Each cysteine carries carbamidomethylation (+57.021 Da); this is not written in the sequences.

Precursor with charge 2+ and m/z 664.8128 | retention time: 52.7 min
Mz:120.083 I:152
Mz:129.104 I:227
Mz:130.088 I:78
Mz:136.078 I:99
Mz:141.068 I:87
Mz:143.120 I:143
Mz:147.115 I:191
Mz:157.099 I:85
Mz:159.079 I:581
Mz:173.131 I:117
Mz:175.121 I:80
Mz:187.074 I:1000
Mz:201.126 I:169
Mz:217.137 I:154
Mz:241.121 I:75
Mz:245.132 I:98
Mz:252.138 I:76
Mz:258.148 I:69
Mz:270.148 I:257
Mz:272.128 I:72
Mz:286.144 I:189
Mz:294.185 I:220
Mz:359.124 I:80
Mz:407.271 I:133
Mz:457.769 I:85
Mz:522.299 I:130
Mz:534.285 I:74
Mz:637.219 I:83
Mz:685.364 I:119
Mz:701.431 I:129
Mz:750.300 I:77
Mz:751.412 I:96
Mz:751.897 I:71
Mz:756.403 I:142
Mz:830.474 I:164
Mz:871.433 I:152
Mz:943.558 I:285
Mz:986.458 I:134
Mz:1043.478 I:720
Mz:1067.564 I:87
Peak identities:
m/z 147.12: y1
m/z 294.19: y2
m/z 407.27: y3
m/z 522.30: y4
m/z 685.36: y5
m/z 756.40: y6
m/z 871.43: y7
m/z 986.46: y8
m/z 1043.48: y9
m/z 187.07: b2
m/z 286.14: b3
m/z 129.10: y1-H2O
m/z 130.09: y1-NH3
m/z 159.08: a2
m/z 258.15: a3
m/z 157.10: internal VG
m/z 272.13: internal VGD
m/z 359.12: internal GDDA
m/z 120.08: F immonium
m/z 136.08: Y immonium
Hits:
* DAVGDDAYDIFK - 99%
Modifications: none
Elemental formula: C59H85N13O22
Matched intensity: 66%
Bond coverage: 10 of 11
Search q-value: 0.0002
Protein match: Lysine--tRNA ligase (lysS, A0AAW9K339)
Position in protein: 99-110
Neutral mass: 1327.611 Da
Residues whose order the peaks leave open: D1-A2

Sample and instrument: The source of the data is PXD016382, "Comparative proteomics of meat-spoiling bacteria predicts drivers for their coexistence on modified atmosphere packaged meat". Digestion of the proteins employed trypsin. The instrument in this experiment was Q Exactive HF-X; ions were fragmented by HCD.